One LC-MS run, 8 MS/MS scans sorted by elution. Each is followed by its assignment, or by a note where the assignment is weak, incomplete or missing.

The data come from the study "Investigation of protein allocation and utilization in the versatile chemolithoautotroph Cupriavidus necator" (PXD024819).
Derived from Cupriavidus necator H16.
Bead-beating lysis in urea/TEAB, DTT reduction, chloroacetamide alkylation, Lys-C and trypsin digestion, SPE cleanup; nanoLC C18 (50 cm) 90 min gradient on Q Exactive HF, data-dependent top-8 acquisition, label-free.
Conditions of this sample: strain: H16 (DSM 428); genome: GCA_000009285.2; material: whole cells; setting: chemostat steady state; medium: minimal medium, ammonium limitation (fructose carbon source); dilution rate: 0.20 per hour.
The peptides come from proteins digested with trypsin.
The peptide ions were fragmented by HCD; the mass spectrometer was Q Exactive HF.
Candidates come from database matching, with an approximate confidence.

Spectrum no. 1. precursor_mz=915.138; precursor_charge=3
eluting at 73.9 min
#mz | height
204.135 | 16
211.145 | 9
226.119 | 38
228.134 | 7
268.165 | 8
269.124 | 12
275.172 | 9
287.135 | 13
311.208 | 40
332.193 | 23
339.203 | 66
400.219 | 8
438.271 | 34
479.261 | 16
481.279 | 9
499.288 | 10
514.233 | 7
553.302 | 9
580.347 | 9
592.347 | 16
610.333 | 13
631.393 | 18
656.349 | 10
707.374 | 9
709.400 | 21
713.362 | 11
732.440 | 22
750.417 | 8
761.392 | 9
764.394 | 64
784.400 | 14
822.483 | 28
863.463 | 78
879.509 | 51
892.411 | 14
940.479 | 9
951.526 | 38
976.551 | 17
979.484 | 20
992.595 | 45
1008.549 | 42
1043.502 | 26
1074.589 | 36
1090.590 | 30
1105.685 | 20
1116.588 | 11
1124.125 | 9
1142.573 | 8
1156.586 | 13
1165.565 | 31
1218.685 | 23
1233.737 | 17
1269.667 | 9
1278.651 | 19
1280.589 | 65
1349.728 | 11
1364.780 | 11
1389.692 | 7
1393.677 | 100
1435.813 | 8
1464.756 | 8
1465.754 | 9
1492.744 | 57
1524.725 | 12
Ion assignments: 204.14 y2+, 211.15 int PI, 228.13 int NI, 268.17 int GPL, 275.17 y3+, 332.19 y4+, 479.26 y5+, 514.23 int PLMDG, 553.30 b11++, 592.35 y6+, 610.33 b6+, 707.37 y7+, 709.40 b7+, 761.39 b15++, 764.39 y8+, 822.48 b8+, 863.46 y9+, 940.48 b18++, 951.53 b9+, 976.55 y10+, 1008.55 b10+, 1090.59 y11+, 1218.69 b12+, 1278.65 y13+, 1349.73 b13+, 1393.68 y14+, 1464.76 b14+, 1465.75 b14+ isotope, 1524.73 y15+
Leading candidate: GGRPIEVIEGPLMDGMNIVGDLFGAGK with an M+1 precursor, 99%
Modified residues: none | Bonds covered: 20 of 26 | From protein: Methionine synthase (metH, Q0KFB8) | Order not shown by the fragments: G1-E6, G26-K27

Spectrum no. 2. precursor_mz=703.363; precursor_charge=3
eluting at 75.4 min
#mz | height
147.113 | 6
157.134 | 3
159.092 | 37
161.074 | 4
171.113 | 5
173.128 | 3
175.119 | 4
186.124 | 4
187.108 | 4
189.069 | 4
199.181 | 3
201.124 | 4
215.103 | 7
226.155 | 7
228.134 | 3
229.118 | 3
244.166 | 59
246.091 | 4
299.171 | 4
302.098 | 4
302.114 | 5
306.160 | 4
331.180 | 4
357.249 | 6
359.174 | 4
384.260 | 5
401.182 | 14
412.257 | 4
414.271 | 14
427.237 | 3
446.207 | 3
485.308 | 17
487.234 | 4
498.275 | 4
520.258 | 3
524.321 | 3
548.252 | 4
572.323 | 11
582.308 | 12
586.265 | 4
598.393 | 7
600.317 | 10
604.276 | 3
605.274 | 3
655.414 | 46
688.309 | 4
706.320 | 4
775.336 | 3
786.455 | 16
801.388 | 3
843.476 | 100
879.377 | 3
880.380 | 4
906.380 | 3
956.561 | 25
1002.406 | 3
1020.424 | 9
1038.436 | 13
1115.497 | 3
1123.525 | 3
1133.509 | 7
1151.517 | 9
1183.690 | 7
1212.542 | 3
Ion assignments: 147.11 y1+, 159.09 imm(W), 161.07 int MG-CO, 171.11 int GL, 187.11 a2+, 189.07 int MG, 215.10 b2+, 226.16 y2-H2O+, 228.13 int GGL, 244.17 y2+, 246.09 int MGG, 299.17 int GLAG, 302.11 int DW, 357.25 y3+, 359.17 int MGGL, 401.18 b3+, 414.27 y4+, 485.31 y5+, 520.26 a4+, 548.25 b4+, 598.39 y6+, 605.27 b5+, 655.41 y7+, 688.31 b6-H2O+, 706.32 b6+, 775.34 b7-H2O+, 786.46 y8+, 843.48 y9+, 906.38 b8-H2O+, 956.56 y10+, 1020.42 b10-H2O+, 1038.44 b10+, 1123.53 a11+, 1133.51 b11-H2O+, 1151.52 b11+, 1183.69 y13+
Leading candidate: VDWFGTSMGGLIGMGLAGLPK with an M+1 precursor, 99%
Modified residues: none | Bonds covered: 17 of 20 | From protein: 3-hydroxybutyrate-oligomer hydrolase (phaZc, Q4W8C9) | Order not shown by the fragments: V1-D2, S7-M8

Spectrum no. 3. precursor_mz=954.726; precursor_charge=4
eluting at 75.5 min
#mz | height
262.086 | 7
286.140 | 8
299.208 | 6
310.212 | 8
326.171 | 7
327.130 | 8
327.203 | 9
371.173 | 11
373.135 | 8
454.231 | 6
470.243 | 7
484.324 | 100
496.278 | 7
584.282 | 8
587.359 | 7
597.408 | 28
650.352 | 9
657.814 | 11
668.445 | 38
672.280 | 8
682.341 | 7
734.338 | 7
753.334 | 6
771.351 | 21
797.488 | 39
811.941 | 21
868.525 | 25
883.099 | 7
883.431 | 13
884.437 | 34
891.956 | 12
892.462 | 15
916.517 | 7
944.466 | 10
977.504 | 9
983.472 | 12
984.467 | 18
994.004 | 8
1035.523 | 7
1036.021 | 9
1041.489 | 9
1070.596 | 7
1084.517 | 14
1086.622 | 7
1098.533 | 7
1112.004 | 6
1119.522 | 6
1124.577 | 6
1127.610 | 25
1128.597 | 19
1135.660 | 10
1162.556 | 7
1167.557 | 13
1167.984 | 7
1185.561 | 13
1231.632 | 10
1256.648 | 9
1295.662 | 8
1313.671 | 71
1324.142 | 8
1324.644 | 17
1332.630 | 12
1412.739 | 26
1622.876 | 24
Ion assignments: 262.09 int TC(cam), 286.14 int IDG, 299.21 y5++, 310.21 int PIV, 327.20 b4+, 371.17 int C(cam)PI, 373.14 int DGAE, 470.24 int C(cam)PIV, 484.32 y4+, 496.28 int PIVGE, 597.41 y5+, 668.45 y6+, 672.28 b7+, 771.35 b8+, 797.49 y7+, 811.94 y16++, 868.53 y8+, 884.44 b9+, 891.96 y17++, 892.46 y17++ isotope, 1084.52 b11+, 1127.61 y11+, 1167.56 b12-H2O+, 1185.56 b12+, 1256.65 y12+, 1295.66 y13-H2O+, 1313.67 y13+, 1332.63 b13+, 1412.74 y14+, 1622.88 y16+
Leading candidate: AAALDN(deam)DVIAETFIDGAELTC(cam)PIVGEGDSAEALPVIR with an M+2 precursor, 90%
Modified residues: deamidation on N6 and carbamidomethylation on C21 | Bonds covered: 18 of 36 | From protein: D-alanine--D-alanine ligase (ddl, Q0K6M6) | Order not shown by the fragments: A1-L4, D5-D7, A10-E11, I14-T20, P22-I23, G27-S29, P34-R37

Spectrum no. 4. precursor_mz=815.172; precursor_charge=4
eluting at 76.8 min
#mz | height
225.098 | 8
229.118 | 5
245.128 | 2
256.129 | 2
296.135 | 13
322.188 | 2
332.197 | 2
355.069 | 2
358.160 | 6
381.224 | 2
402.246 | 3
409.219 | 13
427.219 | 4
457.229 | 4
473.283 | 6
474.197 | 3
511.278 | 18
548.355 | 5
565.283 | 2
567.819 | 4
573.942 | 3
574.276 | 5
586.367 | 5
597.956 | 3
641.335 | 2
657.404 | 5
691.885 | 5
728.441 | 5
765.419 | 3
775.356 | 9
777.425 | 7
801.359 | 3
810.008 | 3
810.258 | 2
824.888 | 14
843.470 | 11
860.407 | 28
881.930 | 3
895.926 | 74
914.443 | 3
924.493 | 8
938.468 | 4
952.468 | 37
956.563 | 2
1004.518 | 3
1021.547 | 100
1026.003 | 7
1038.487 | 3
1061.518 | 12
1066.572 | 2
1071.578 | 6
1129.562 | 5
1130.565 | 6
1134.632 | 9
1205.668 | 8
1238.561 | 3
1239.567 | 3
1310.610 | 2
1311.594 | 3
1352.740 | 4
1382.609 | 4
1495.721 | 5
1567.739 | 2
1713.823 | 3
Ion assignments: 225.10 b2+, 229.12 int DL, 245.13 int PF, 296.14 b3+, 322.19 y2+, 332.20 y5++, 381.22 a4+, 409.22 b4+, 474.20 int PFND, 511.28 y8++, 548.36 y4+, 567.82 y9++, 573.94 b16+++, 574.28 b16+++ isotope, 775.36 b14++, 777.43 y6+, 824.89 b15++, 860.41 b16++, 895.93 b17++, 924.49 y7+, 952.47 b18++, 1004.52 y8-NH3+, 1021.55 y8+, 1026.00 b19++, 1061.52 b20++, 1134.63 y9+, 1205.67 y10+, 1352.74 y11+
Leading candidate: SHALPDDAAWRVDDVAALFALPFNDLLFR with an M+2 precursor, 99%
Modified residues: none | Bonds covered: 16 of 28 | From protein: Biotin synthase (bioB, Q0KF86) | Order not shown by the fragments: S1-H2, P5-D14, F28-R29

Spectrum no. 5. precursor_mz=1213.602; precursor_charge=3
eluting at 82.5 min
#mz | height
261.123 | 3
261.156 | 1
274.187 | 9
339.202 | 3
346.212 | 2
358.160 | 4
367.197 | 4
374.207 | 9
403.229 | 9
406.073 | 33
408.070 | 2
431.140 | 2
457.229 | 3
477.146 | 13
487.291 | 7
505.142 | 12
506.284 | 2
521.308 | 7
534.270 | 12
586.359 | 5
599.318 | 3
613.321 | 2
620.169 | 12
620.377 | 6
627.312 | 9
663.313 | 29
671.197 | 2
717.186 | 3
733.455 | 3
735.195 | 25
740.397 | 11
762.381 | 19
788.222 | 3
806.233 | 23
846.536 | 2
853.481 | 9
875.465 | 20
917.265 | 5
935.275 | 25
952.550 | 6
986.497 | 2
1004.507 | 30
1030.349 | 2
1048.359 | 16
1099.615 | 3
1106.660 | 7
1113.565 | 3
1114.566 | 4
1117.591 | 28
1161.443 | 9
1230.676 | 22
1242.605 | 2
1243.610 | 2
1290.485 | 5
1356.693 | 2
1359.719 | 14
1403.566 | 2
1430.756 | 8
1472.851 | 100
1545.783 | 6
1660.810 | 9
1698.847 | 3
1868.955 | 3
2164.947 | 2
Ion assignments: 261.12 int PY, 274.19 y2+, 367.20 b4-H2O+, 374.21 int PYI, 403.23 y3+, 431.14 int DDAE, 487.29 int PYII, 534.27 y4+, 586.36 int PYIIV, 627.31 b6-H2O+, 663.31 y5+, 740.40 b7-H2O+, 762.38 y6+, 853.48 b8-H2O+, 875.47 y7+, 952.55 b9-H2O+, 986.50 y8-H2O+, 1004.51 y8+, 1099.62 b10-H2O+, 1117.59 y9+, 1230.68 y10+, 1359.72 y11+, 1430.76 y12+, 1545.78 y13+, 1660.81 y14+
Leading candidate: Q(deam)VGVPYIIVFLN(deam)KC(cam)DMVDDAELLELVEMEVR, 75%; or Q(deam)VGVPYIIVFLNKC(cam)DMVDDAELLELVEMEVR with an M+1 precursor, 5%

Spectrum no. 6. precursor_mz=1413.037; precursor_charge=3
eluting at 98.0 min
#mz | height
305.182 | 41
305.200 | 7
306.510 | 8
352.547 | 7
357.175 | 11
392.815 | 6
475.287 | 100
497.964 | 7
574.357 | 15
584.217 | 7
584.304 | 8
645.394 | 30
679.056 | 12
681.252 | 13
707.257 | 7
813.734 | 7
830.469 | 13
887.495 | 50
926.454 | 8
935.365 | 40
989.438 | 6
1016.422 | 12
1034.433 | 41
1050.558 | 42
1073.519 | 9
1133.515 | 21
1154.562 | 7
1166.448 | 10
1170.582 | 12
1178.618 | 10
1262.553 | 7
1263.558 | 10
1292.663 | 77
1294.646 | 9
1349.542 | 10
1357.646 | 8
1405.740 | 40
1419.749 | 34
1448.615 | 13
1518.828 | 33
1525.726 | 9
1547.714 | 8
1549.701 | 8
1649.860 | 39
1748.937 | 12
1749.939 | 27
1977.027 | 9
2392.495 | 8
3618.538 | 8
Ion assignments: 305.18 y3+, 357.18 int EVQ, 475.29 y5+, 574.36 y6+, 645.39 y7+, 830.47 y9+, 887.50 y10+, 935.37 b8+, 1016.42 b9-H2O+, 1034.43 b9+, 1050.56 y11+, 1133.52 b10+, 1178.62 y12+, 1262.55 b11+, 1263.56 b11+ isotope, 1292.66 y13+, 1405.74 y14+, 1448.62 b12+, 1518.83 y15+, 1649.86 y16+, 1748.94 y17+, 1749.94 y17+ isotope, 1977.03 y19+
Leading candidate: VTDEETMEVVEWVLGGEVQQDIVMLINQYGGQAVGLTGK with an M+2 precursor, 99%
Modified residues: none | Bonds covered: 19 of 38 | From protein: Acetylglutamate kinase (argB, Q0KF61) | Order not shown by the fragments: V1-E8, V13-Q20, D21-I22, G31-Q32, G35-L36, T37-K39

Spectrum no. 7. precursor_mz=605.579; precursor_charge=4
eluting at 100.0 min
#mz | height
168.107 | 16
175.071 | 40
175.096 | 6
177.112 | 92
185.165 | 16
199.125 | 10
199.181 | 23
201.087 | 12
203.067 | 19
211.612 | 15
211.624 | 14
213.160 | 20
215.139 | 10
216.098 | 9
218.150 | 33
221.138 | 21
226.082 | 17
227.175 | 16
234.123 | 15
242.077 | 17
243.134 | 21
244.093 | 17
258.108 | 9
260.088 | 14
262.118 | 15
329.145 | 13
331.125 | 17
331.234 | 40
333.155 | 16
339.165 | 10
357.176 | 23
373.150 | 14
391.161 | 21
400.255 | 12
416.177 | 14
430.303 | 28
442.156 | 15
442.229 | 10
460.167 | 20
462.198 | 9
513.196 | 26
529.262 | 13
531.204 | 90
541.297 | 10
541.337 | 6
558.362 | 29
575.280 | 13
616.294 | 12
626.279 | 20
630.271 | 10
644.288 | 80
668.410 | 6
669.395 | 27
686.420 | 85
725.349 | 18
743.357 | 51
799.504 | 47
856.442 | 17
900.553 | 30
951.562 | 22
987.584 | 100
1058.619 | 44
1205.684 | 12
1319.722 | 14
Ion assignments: 175.07 a2+, 185.17 int IV-CO, 199.18 int IL-CO, 201.09 int AE, 203.07 b2+, 213.16 int IV, 215.14 int TL, 216.10 int SGA, 218.15 y2+, 226.08 int EN-H2O, 227.18 int IL, 234.12 int NF-CO, 242.08 b3-H2O+, 243.13 int LE, 244.09 int EN, 258.11 int GAE, 260.09 b3+, 262.12 int NF, 329.15 int GAEA, 331.13 b4+, 331.23 y3+, 333.16 int NFA, 339.17 int LEN-H2O, 357.18 int LEN, 373.15 int ENF-H2O, 391.16 int ENF, 400.26 y7++, 430.30 y4+, 442.16 b5-H2O+, 460.17 b5+, 462.20 int ENFA, 513.20 b6-H2O+, 531.20 b6+, 541.34 y5-NH3+, 558.36 y5+, 616.29 a7+, 626.28 b7-H2O+, 644.29 b7+, 669.40 y6-NH3+, 686.42 y6+, 725.35 b8-H2O+, 743.36 b8+, 799.50 y7+, 856.44 b9+, 900.55 y8+, 987.58 y9+, 1058.62 y10+, 1205.68 y11+, 1319.72 y12+
Leading candidate: DSGAEAIVILENFASTLQQVLAK with an M+2 precursor, 98%
Modified residues: none | Bonds covered: 19 of 22 | From protein: Long-chain-fatty-acid--CoA ligase (fadD3, Q0K6K9) | Order not shown by the fragments: D1-S2, L10-E11, A22-K23

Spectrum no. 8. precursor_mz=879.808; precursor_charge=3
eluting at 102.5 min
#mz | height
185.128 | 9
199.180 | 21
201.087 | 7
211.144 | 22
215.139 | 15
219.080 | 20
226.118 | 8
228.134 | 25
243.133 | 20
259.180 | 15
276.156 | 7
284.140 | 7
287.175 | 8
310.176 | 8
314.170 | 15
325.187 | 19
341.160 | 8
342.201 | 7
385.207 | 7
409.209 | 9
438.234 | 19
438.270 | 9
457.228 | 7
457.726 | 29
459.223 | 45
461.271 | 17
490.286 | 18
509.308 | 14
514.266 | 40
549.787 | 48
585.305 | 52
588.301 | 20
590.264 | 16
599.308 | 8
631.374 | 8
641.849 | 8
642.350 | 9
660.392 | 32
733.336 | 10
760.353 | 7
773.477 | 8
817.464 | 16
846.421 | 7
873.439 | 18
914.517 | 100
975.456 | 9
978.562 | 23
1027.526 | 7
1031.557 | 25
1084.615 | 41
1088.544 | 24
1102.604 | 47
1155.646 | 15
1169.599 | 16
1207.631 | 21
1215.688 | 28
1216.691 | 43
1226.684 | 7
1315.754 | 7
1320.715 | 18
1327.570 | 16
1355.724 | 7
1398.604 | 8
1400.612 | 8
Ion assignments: 259.18 a2+, 287.18 b2+, 314.17 int ALE, 325.19 int PQV, 341.16 int PWG, 385.21 int AALE, 438.27 int PQVL, 459.22 b4+, 461.27 y4+, 509.31 int PQVLA, 590.26 b5+, 631.37 y6+, 817.46 y7+, 914.52 y8+, 1027.53 b9+, 1084.62 y10+, 1155.65 y11+, 1169.60 b11+, 1226.68 y12+, 1355.72 y13+
Leading candidate: (+26)-LFDGMPQVLAALEAAGIPWGIVTNK, 80%